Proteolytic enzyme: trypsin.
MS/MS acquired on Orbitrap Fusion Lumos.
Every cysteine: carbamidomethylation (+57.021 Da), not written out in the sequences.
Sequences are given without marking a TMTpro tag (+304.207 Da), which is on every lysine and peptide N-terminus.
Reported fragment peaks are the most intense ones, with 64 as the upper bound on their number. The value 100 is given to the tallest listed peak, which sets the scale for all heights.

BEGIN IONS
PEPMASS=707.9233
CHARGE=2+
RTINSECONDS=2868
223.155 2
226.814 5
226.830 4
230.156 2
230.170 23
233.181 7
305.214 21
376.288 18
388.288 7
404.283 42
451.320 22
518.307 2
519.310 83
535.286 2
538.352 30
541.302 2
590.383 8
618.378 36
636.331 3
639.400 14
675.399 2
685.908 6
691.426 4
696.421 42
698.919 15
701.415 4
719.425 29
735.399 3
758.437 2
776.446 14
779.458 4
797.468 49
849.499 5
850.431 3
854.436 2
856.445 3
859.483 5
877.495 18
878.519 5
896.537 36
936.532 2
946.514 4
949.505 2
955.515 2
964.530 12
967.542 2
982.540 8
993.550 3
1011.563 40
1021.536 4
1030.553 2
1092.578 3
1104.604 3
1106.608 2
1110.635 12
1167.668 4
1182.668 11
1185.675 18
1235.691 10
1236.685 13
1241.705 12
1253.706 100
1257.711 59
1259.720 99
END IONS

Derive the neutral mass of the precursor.
The value is 1413.832 Da, the product of (m/z − 1.00728) and 2.

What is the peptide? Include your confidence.
VDVTGTSK
P(correct): 0.99

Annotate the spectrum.
305.21 tag ion, 376.29 a1, 404.28 b1, 451.32 y1, 519.31 b2, 538.35 y2, 590.38 a3, 618.38 b3, 639.40 y3, 696.42 y4, 698.92 prec-H2O^2+, 701.42 b4-H2O, 719.43 b4, 758.44 b5-H2O, 776.45 b5, 779.46 y5-H2O, 797.47 y5, 849.50 a6, 859.48 b6-H2O, 877.50 b6, 878.52 y6-H2O, 896.54 y6, 936.53 a7, 946.51 b7-H2O, 964.53 b7, 993.55 y7-H2O, 1011.56 y7